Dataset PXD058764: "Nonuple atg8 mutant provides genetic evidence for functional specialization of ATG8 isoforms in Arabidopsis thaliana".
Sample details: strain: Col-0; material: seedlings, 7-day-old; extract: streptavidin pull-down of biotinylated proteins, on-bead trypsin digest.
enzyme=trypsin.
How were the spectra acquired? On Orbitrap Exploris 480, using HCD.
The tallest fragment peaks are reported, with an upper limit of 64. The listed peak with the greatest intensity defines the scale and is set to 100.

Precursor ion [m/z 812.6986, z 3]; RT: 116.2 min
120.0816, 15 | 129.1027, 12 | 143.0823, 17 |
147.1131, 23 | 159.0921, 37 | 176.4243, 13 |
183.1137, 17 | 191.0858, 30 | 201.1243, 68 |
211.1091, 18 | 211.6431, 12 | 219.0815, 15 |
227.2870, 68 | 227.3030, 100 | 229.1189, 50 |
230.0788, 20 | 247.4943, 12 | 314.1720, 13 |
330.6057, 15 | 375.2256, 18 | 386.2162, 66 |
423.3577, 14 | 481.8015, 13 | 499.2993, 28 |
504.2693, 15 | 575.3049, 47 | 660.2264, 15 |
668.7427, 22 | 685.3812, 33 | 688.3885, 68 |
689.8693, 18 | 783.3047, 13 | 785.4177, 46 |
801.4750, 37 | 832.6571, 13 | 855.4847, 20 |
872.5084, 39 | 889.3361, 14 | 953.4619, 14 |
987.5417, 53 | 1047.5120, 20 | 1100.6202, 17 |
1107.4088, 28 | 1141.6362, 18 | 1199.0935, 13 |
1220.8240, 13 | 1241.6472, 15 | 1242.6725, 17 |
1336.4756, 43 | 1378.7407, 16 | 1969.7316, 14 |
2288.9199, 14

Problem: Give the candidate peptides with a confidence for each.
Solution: SMDFHTDSADNDLDAILAEIDK
Posterior probability: 0.99
Competing matches: none

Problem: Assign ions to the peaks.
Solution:
Imm-F 120.0816
y1-H2O 129.1027
y1 147.1131
a2 191.0858
b2 219.0815
internal-LAE 314.1720
y3 375.2256
y4 504.2693
y5 575.3049
b12-NH3++ 660.2264
b12++ 668.7427
y6 688.3885
y7 801.4750
y8-NH3 855.4847
y8 872.5084
y9 987.5417
y10 1100.6202
b10 1107.4088
b12 1336.4756

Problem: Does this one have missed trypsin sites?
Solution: There are none.

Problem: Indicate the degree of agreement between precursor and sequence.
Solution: -2.4 ppm, based on a calculated m/z of 812.7006.